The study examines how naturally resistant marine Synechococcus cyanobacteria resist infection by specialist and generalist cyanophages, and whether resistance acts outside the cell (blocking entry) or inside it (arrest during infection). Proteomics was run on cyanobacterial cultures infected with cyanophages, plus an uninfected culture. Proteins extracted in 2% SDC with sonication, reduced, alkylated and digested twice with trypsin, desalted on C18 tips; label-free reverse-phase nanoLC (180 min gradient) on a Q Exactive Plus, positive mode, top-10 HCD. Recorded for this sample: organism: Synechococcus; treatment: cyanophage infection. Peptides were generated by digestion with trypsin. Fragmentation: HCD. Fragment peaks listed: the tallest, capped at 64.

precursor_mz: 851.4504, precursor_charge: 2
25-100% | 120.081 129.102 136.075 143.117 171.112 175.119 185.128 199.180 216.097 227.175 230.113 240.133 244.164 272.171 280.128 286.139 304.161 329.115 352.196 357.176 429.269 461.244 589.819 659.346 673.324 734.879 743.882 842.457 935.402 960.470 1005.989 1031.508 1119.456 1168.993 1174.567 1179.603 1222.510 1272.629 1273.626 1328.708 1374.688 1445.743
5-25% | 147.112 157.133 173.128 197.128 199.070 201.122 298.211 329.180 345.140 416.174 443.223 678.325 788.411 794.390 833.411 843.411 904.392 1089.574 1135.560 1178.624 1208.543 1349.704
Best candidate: AK(+57.02)ADGLEVLSVADASAK (confidence 0.30); else (+57.02)-AKADGLEVLSVADASAK (confidence 0.10)
The doubt is over which residue is modified.
Peaks accounted for (first sequence):
- 129.102: y_1-H2O
- 147.112: y_1
- 201.122: y_2-NH3
- 240.133: b_2-NH3
- 443.223: b_4
- 1089.574: y_11
- 1445.743: y_15